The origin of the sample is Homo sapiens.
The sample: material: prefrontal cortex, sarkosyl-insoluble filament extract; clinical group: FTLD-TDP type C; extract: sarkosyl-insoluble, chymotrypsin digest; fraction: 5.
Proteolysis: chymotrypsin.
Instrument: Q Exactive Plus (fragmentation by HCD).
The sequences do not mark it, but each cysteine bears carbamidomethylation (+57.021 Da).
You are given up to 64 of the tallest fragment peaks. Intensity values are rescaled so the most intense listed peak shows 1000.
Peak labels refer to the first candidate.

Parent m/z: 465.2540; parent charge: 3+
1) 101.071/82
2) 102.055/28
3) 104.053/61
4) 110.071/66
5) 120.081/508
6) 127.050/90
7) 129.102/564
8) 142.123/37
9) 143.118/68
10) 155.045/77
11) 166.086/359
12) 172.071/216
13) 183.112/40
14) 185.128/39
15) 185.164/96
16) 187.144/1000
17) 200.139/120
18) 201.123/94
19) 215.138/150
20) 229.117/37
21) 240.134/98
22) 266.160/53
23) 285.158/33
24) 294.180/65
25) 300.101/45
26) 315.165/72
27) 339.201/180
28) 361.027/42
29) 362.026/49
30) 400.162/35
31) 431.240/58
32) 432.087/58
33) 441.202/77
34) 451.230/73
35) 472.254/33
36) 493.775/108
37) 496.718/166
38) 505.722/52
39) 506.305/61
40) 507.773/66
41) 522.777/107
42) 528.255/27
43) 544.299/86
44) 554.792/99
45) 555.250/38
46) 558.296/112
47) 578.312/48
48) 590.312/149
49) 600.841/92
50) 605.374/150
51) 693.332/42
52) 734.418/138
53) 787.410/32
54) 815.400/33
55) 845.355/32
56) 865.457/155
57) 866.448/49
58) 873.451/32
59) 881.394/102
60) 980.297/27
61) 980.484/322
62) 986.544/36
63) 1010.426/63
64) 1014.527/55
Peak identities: 102.055 (imm(E)), 104.053 (imm(M)), 120.081 (imm(F)), 166.086 (y(1)), 185.128 (internal-LA), 187.144 (a(2)), 200.139 (internal-AK), 201.123 (internal-EV-CO), 215.138 (b(2)), 229.117 (internal-EV), 315.165 (internal-AKN[Deamidated]), 506.305 (y(4)), 522.777 (b(9)^2+), 554.792 (y(9)^2+), 558.296 (b(10)^2+), 590.312 (y(10)^2+), 605.374 (y(5)), 734.418 (y(6)), 865.457 (y(7)), 980.484 (y(8))
Sequence: TLAKN[Deamidated]MEVRAIF - very high
Calculated monoisotopic mass: 1392.7435 Da; Share of listed intensity explained: 52%; Bond coverage: 10 of 11; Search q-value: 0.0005; Protein: 2',3'-cyclic-nucleotide 3'-phosphodiesterase (CNP, P09543); Neutral mass: 1392.740 Da; Order not fixed by the main ion series: T1-L2